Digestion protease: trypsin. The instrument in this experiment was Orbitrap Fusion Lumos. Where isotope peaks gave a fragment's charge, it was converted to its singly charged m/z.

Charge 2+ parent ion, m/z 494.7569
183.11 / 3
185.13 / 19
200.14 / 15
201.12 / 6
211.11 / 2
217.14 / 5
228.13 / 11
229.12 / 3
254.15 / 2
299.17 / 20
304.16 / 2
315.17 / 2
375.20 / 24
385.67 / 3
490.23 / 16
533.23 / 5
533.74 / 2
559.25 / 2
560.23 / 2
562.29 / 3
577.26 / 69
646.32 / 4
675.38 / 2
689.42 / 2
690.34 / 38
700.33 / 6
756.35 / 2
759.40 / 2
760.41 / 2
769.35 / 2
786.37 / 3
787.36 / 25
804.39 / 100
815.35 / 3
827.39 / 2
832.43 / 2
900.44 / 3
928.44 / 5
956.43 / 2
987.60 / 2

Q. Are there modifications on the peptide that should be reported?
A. Negative.

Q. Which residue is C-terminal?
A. Residue: arginine (R).

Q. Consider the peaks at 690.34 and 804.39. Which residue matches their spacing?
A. Spacing 114.05 -> asparagine (N), residue mass 114.04.

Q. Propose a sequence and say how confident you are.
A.
- ALNLSDAER | confident

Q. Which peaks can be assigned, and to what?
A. 183.11 (int. LS-H2O), 185.13 (b2), 200.14 (int. LN-CO), 201.12 (int. LS), 228.13 (int. LN), 299.17 (b3), 304.16 (y2), 315.17 (int. NLS), 375.20 (y3), 490.23 (y4), 559.25 (y5-H2O), 560.23 (y5-NH3), 577.26 (y5), 690.34 (y6), 786.37 (y7-H2O), 787.36 (y7-NH3), 804.39 (y7), 900.44 (y8-NH3)

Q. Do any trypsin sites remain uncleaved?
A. None present.